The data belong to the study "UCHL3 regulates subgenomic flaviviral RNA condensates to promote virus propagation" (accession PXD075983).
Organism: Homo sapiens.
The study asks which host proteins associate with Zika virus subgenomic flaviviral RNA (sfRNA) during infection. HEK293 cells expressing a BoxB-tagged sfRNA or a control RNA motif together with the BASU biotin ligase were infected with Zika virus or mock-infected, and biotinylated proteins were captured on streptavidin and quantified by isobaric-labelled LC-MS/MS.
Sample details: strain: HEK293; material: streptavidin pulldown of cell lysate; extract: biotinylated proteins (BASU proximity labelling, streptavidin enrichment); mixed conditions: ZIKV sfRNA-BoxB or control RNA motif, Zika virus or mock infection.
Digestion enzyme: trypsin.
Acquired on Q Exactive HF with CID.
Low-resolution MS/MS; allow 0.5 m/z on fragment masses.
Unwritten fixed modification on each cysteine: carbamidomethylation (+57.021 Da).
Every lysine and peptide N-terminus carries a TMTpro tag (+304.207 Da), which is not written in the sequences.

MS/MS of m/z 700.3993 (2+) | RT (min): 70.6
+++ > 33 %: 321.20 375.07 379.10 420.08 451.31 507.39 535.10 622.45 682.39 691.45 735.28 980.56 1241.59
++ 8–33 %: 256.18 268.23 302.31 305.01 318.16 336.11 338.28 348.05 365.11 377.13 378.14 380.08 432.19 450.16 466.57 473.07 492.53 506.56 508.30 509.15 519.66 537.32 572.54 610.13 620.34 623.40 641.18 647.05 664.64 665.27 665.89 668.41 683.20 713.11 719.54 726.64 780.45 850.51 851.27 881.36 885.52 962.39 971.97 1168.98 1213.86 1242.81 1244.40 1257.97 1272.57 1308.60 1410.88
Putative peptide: DVTDDVK (very strong, 98%)
Modifications: only the fixed ones
Molecular formula: C48[13C]14H104N10[15N]4O21
Theoretical neutral mass: 1398.7852 Da
Error: -0.8 ppm
Share of listed intensity explained: 25%
Backbone bonds with an ion: 6 of 6
Protein's organism: Homo sapiens
Order taken from the database: none
Fragment ions:
451.31 → y1 +K
665.27 → y3 +DV
780.45 → y4 +D
881.36 → y5 +T
980.56 → y6 +V
420.08 → b1 +D
620.34 → b3 +VT
735.28 → b4 +D
850.51 → b5 +D
691.45 → precursor-H2O²⁺